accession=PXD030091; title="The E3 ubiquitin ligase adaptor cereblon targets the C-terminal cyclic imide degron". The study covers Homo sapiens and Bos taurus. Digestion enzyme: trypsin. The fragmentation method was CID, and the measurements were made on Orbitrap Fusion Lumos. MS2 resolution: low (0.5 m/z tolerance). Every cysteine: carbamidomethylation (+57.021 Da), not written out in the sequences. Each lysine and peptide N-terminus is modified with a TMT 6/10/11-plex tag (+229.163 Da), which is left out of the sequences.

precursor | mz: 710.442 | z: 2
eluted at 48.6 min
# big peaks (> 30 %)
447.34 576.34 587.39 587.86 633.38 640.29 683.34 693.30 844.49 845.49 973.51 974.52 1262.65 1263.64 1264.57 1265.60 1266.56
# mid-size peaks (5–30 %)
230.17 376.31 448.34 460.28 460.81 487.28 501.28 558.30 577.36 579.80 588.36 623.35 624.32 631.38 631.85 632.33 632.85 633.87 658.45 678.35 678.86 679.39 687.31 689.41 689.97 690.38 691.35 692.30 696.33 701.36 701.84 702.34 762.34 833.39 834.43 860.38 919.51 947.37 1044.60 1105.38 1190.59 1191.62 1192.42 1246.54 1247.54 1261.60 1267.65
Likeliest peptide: KAADEAK
P(correct): 98%
Competing matches: none close
Monoisotopic mass: 1418.8702 Da
Backbone bonds with an ion: 6 of 6
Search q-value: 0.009
Observed mass: 1418.869 Da
Peak labels: 376.31 is y1, 447.34 is y2, 448.34 is y2 13C, 487.28 is b5++, 558.30 is y3-H2O, 576.34 is y3, 577.36 is y3 13C, 587.39 is b1, 658.45 is b2, 691.35 is y4, 762.34 is y5, 833.39 is y6, 834.43 is y6 13C, 844.49 is b4, 845.49 is b4 13C, 973.51 is b5, 974.52 is b5 13C, 1044.60 is b6